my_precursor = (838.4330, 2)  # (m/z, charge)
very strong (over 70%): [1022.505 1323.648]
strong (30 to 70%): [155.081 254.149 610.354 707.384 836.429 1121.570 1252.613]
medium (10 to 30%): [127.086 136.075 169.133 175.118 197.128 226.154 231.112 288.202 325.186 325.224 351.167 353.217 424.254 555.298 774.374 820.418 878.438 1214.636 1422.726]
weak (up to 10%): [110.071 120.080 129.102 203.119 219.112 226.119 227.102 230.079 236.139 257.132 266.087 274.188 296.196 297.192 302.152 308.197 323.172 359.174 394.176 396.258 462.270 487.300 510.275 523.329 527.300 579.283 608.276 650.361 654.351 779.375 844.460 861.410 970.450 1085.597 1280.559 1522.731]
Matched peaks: y1 +R = 175.118, y2 +V = 274.188, y4 +NV = 487.300, y5 +Y = 650.361, y6 +G = 707.384, y7 +E = 836.429, y8 +W = 1022.505, y9 +V = 1121.570, y10 +M = 1252.613, y11 +A = 1323.648, y12 +V = 1422.726, b2 +GP = 155.081, b3 +V = 254.149, b4 +V = 353.217, b5 +A = 424.254, b6 +M = 555.298, b3-H2O = 236.139, a2 = 127.086, a3 = 226.154, a4 = 325.224, a5 = 396.258, a6 = 527.300, internal PV-CO = 169.133, internal PV = 197.128, internal PVV = 296.196, internal VAM = 302.152, Y immonium = 136.075
Putative peptide: GPVVAMVWEGYNVVR
Reliability: secure
Molecular formula: C77H118N20O20S
Calculated mass: 1674.8552 Da
Intensity explained: 65%
Source protein: Nucleoside diphosphate kinase, mitochondrial (NME4, O00746)
Taxon: Homo sapiens
Cleavage: one end was not made by the enzyme

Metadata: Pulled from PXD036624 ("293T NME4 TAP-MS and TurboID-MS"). Organism of origin: Homo sapiens. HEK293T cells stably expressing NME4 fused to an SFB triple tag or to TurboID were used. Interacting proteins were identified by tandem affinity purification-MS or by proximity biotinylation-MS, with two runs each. Conditions of this sample: strain: HEK293T; material: cells; treatment: bait: NME4. Enzyme: trypsin. Which instrument and fragmentation? Q Exactive HF and HCD.